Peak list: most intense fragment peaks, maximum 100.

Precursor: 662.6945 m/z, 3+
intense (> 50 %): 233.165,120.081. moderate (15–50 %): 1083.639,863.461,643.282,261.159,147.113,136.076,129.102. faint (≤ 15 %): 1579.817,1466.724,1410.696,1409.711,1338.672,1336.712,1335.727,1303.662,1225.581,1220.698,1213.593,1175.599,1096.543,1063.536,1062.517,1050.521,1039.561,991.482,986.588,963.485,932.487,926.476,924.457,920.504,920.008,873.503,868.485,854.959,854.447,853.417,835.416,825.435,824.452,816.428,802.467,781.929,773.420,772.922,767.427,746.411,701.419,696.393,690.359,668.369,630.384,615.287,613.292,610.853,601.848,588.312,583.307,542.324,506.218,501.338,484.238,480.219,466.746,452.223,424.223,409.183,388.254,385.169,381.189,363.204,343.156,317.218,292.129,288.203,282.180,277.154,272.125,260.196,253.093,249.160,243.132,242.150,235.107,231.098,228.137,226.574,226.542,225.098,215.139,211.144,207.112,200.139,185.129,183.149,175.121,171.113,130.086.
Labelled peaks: {"120.081": "imm F", "129.102": "y(1)-H2O", "130.086": "y(1)-NH3", "136.076": "imm Y", "147.113": "y(1)", "171.113": "int GL", "183.149": "int PI-CO", "185.129": "int IA", "207.112": "int YA-CO", "211.144": "int PI", "215.139": "int EI-CO", "225.098": "int DH-CO", "233.165": "a(2)", "235.107": "int YA", "242.150": "int IAG", "243.132": "int EI", "249.160": "int IY-CO", "253.093": "int DH", "260.196": "y(2)", "261.159": "b(2)", "272.125": "int GVD", "277.154": "int IY", "282.180": "int PIA", "292.129": "int YAG", "317.218": "y(3)", "388.254": "y(4)", "409.183": "int GVDH", "424.223": "b(3)", "452.223": "b(8)++", "501.338": "y(5)", "542.324": "y(11)++", "583.307": "int PIATAE", "601.848": "y(12)-H2O++", "610.853": "y(12)++", "630.384": "y(6)", "668.369": "y(13)++", "701.419": "y(7)", "746.411": "y(15)++", "772.922": "y(16)-H2O++", "773.420": "y(16)-NH3++", "781.929": "y(16)++", "802.467": "y(8)", "863.461": "y(17)++", "873.503": "y(9)", "920.008": "y(18)++", "920.504": "y(18)++ isotope", "986.588": "y(10)", "1083.639": "y(11)", "1220.698": "y(12)", "1335.727": "y(13)", "1338.672": "b(13)-H2O"}
Call: FIYAGVDHPIATAEIAGLK
Certainty: 99%
Other possibilities: none
Calculated monoisotopic mass: 1985.0622 Da
Intensity explained: 77%
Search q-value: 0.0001
Precursor neutral mass: 1985.062 Da
Order not fixed by the main ion series: G5-V6

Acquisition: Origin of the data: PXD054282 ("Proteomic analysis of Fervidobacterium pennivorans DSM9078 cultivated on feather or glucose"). Sample: Fervidobacterium pennivorans DSM 9078. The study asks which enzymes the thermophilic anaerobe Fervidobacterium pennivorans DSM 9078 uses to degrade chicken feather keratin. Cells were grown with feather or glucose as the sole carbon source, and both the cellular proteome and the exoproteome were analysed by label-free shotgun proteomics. The protease here was trypsin. These spectra were measured on Orbitrap Exploris 480.